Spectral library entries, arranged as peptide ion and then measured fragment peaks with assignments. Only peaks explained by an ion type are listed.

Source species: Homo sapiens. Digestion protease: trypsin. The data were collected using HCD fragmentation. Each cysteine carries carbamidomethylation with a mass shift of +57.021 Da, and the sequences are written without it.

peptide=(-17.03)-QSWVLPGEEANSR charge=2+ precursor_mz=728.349
- 159.092   7.9 = imm(W)
- 175.119   1.3 = y1
- 284.125   1.1 = internal PGE
- 357.156   3.1 = a3
- 367.138   10.4 = b3-H2O
- 385.151   25.2 = b3
- 413.167   1.2 = internal PGEE
- 430.199   11.5 = y8^2
- 447.231   4.0 = y4
- 456.225   27.0 = a4
- 484.220   31.7 = b4
- 486.741   3.5 = y9^2
- 576.274   4.8 = y5
- 597.307   1.4 = b5
- 705.317   1.6 = y6
- 762.339   6.2 = y7
- 841.382   1.7 = y8-H2O
- 842.370   3.1 = y8-NH3
- 859.391   100.0 = y8
- 972.476   12.3 = y9
Reliability: near certain

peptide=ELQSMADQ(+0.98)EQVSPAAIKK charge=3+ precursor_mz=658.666
- 129.102   21.6 = y1-H2O
- 130.086   5.7 = y1-NH3
- 143.082   6.7 = internal AA
- 147.113   12.7 = y1
- 169.097   6.3 = internal PA
- 187.071   6.0 = internal AD
- 191.085   6.9 = internal SM-CO
- 198.087   15.3 = internal QS-H2O
- 215.139   52.9 = a2
- 216.097   5.1 = internal QS
- 217.081   3.0 = internal DQ(+0.98)-CO
- 219.080   8.6 = internal SM
- 225.123   36.7 = b2-H2O
- 240.097   7.9 = internal EQ-H2O
- 240.134   11.5 = internal PAA
- 241.081   8.8 = internal Q(+0.98)E-H2O
- 242.151   9.4 = internal LQ
- 242.186   6.7 = internal IK
- 243.134   5.6 = b2
- 245.077   11.9 = internal DQ(+0.98)
- 256.129   2.5 = internal SPA
- 257.197   5.8 = y2-H2O
- 258.108   5.3 = internal EQ
- 259.092   8.3 = internal Q(+0.98)E
- 275.207   26.3 = y2
- 290.116   2.7 = internal SMA
- 314.213   8.1 = y6^2
- 316.113   7.9 = internal ADQ(+0.98)
- 318.112   6.8 = internal MAD
- 327.166   10.1 = internal SPAA
- 353.181   43.4 = b3-H2O
- 353.219   6.1 = internal PAAI
- 357.729   5.9 = y7^2
- 369.139   10.3 = internal Q(+0.98)EQ-H2O
- 374.119   9.0 = internal DQ(+0.98)E
- 387.148   3.3 = internal Q(+0.98)EQ
- 388.292   12.3 = y3
- 440.211   12.7 = b4-H2O
- 445.155   5.9 = internal ADQ(+0.98)E
- 459.328   7.0 = y4
- 462.286   7.0 = y9-H2O^2
- 462.781   8.6 = y9-NH3^2
- 481.314   7.3 = internal PAAIK
- 502.175   2.7 = internal DQ(+0.98)EQ
- 535.813   5.0 = y10^2
- 591.326   11.3 = y11-H2O^2
- 600.335   8.2 = y11^2
- 627.417   58.2 = y6
- 649.341   2.6 = y12-NH3^2
- 693.365   32.5 = y13^2
- 696.441   8.4 = y7-H2O
- 714.449   100.0 = y7
- 758.890   9.8 = y14^2
- 802.402   26.4 = y15^2
- 813.519   32.8 = y8
- 857.923   7.7 = y16-NH3^2
- 924.547   13.1 = y9-NH3
- 941.581   13.1 = y9
- 1070.617   14.2 = y10
- 1199.665   5.4 = y11
- 1314.684   6.4 = y12
- 1385.737   3.0 = y13
Reliability: near certain

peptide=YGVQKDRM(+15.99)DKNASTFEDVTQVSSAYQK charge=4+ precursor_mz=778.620
- 101.071   30.7 = imm(Q)
- 102.055   5.9 = imm(E)
- 120.081   62.4 = imm(F)
- 129.102   91.8 = y1-H2O
- 130.086   15.4 = y1-NH3
- 136.076   74.3 = imm(Y)
- 147.113   27.2 = y1
- 173.128   7.9 = internal VT-CO
- 187.108   15.5 = internal VS
- 200.138   6.5 = internal VQ-CO
- 201.123   6.5 = internal VT
- 212.103   13.5 = internal TQ-H2O
- 221.091   17.7 = b2
- 221.128   7.1 = internal TF-CO
- 228.133   6.3 = internal VQ
- 230.113   27.8 = internal TQ
- 249.122   12.2 = internal TF
- 257.160   18.4 = y2-H2O
- 258.143   22.7 = y2-NH3
- 275.170   19.8 = y2
- 277.119   5.7 = internal FE
- 292.128   17.0 = internal YQ
- 320.160   7.3 = b3
- 392.146   13.7 = internal FED
- 409.170   13.2 = internal SSAY
- 438.238   23.3 = y3
- 509.269   17.6 = y4
- 596.299   33.8 = y5
- 667.969   23.9 = b17^3
- 683.334   100.0 = y6
- 711.834   12.2 = b12^2
- 755.365   7.5 = b13^2
- 765.367   5.9 = y7-NH3
- 774.366   13.7 = precursor-NH3^4
- 782.399   56.3 = y7
- 805.871   13.3 = b14^2
- 810.369   6.5 = b21^3
- 870.904   6.4 = b15-NH3^2
- 879.424   4.9 = b15^2
- 893.433   24.2 = y8-NH3
- 943.937   7.4 = b16^2
- 944.444   14.8 = b16^2 iso1
- 992.452   13.9 = b17-H2O^2
- 1001.449   39.2 = b17^2
- 1011.507   35.3 = y9
- 1050.971   12.4 = b18^2
- 1051.482   18.0 = b18^2 iso1
- 1109.516   6.3 = b9
Reliability: near certain

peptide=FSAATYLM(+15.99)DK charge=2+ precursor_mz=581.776
- 115.086   2.8 = internal AA-CO
- 120.081   100.0 = imm(F)
- 129.103   8.1 = y1-H2O
- 130.086   4.1 = y1-NH3
- 131.081   5.0 = internal SA-CO
- 136.076   6.4 = imm(Y)
- 143.081   3.9 = internal AA
- 147.113   8.1 = y1
- 159.076   6.8 = internal SA
- 173.092   3.1 = internal AT
- 207.113   47.9 = a2
- 217.098   30.7 = b2-H2O
- 230.113   4.3 = internal SAA
- 235.108   24.8 = b2
- 244.129   3.0 = y2-H2O
- 261.126   2.4 = internal LM(+15.99)
- 262.140   3.9 = y2
- 265.118   1.8 = internal TY
- 277.155   2.6 = internal YL
- 288.134   27.7 = b3-H2O
- 306.146   7.0 = b3
- 318.147   3.7 = internal ATY-H2O
- 336.158   1.8 = internal ATY
- 345.179   5.4 = y3-CH4SO
- 377.185   2.8 = b4
- 378.203   3.6 = internal TYL
- 391.167   2.5 = y3-H2O
- 407.192   2.4 = internal AATY
- 409.175   14.8 = y3
- 420.203   3.4 = y7-H2O^2
- 449.241   3.5 = internal ATYL
- 455.722   6.6 = y8-H2O^2
- 458.262   6.6 = y4-CH4SO
- 499.233   2.0 = y9-H2O^2
- 522.260   19.8 = y4
- 572.776   3.0 = precursor-H2O^2
- 621.322   8.1 = y5-CH4SO
- 685.324   22.2 = y5
- 722.372   11.9 = y6-CH4SO
- 786.371   32.2 = y6
- 793.409   11.8 = y7-CH4SO
- 857.410   28.6 = y7
- 864.446   17.8 = y8-CH4SO
- 928.447   34.7 = y8
- 951.482   13.1 = y9-CH4SO
- 1015.476   25.2 = y9
Reliability: near certain